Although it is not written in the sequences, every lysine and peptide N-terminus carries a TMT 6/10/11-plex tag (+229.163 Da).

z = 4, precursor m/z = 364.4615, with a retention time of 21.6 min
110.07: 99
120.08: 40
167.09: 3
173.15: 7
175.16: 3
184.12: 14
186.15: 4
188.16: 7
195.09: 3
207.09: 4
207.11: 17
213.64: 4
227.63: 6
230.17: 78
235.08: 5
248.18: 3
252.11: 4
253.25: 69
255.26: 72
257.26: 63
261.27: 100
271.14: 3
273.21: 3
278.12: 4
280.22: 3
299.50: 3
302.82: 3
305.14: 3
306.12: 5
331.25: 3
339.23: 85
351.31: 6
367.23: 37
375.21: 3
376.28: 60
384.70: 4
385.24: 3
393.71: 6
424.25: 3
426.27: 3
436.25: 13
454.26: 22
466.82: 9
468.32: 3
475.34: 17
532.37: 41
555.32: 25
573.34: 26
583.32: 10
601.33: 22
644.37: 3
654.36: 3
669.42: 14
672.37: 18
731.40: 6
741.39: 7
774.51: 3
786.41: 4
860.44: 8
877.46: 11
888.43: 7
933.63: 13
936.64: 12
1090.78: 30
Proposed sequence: HSFANHGVK 0.99
Mods: only the fixed ones
Molecular formula: C60[13C]8H105N17[15N]2O16
Calculated mass: 1453.8196 Da
Precursor error: -1.8 ppm
Explained intensity: 54%
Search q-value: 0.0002
Residues whose order the peaks leave open: none
Peak annotations:
376.28	y1
475.34	y2
532.37	y3
669.42	y4
367.23	b1
184.12	b1^2
454.26	b2
227.63	b2^2
601.33	b3
672.37	b4
786.41	b5
393.71	b5^2
436.25	b2-H2O
583.32	b3-H2O
654.36	b4-H2O
384.70	b5-H2O^2
339.23	a1
426.27	a2
573.34	a3
644.37	a4
167.09	internal HG-CO
195.09	internal HG
252.11	internal NH
110.07	imm(H)
120.08	imm(F)
230.17	whole tag

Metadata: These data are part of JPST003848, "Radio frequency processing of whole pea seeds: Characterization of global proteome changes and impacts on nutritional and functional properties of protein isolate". The sample material stems from Lathyrus oleraceus subsp. oleraceus. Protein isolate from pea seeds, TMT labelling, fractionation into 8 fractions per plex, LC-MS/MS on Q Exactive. The sample: material: seed protein isolate. Proteins were subjected to digestion with trypsin. Data acquired on Q Exactive.